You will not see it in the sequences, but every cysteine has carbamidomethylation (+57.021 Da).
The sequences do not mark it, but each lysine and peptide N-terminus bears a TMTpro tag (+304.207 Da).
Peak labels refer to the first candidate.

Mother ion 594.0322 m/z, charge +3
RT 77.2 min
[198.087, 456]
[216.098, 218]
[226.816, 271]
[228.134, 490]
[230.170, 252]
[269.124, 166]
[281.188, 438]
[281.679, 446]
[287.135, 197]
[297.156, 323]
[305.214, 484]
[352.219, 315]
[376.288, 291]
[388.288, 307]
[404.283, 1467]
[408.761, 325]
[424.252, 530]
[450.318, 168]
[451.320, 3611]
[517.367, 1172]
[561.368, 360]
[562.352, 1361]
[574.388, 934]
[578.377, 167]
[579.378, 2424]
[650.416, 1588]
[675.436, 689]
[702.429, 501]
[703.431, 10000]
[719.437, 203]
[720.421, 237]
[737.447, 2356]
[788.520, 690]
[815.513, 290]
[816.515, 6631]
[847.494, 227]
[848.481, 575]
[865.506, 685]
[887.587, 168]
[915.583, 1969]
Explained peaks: 451.320 (y1 +K) | 579.378 (y2 +Q) | 650.416 (y3 +A) | 737.447 (y4 +S) | 865.506 (y5 +Q) | 404.283 (b1 +V) | 517.367 (b2 +L) | 574.388 (b3 +G) | 703.431 (b4 +E) | 816.515 (b5 +I) | 915.583 (b6 +V) | 561.368 (y2-H2O) | 562.352 (y2-NH3) | 281.679 (y2-NH3++) | 719.437 (y4-H2O) | 720.421 (y4-NH3) | 847.494 (y5-H2O) | 848.481 (y5-NH3) | 424.252 (y5-H2O++) | 376.288 (a1) | 675.436 (a4) | 788.520 (a5) | 887.587 (a6) | 198.087 (internal-QS-H2O) | 216.098 (internal-QS) | 228.134 (internal-VQ) | 269.124 (internal-QSA-H2O) | 287.135 (internal-QSA) | 305.214 (cleaved tag)
Proposed peptides:
#1 VLGEIVQSAQK, 99%
PTMs: only the fixed ones | Monoisotopic mass: 1779.0751 Da | Intensity explained: 92% | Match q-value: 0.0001 | Protein match: Putative methyl accepting chemotaxis protein (Bd1340, Q6MNB9) | Species: Bdellovibrio bacteriovorus | Measured neutral mass: 1779.075 Da

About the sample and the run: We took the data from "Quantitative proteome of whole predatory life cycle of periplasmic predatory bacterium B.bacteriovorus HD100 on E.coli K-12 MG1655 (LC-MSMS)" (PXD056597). The sample is from Bdellovibrio bacteriovorus HD100. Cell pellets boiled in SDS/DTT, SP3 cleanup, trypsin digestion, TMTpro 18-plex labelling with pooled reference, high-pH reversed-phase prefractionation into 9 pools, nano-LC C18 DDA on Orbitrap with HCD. Conditions of this sample: strain: HD100 and K-12 MG1655; material: cell pellet; genotype: wild type; medium: Ca/HEPES buffer. Proteolysis was carried out with trypsin. Tandem mass spectra were obtained on Orbitrap Fusion Lumos.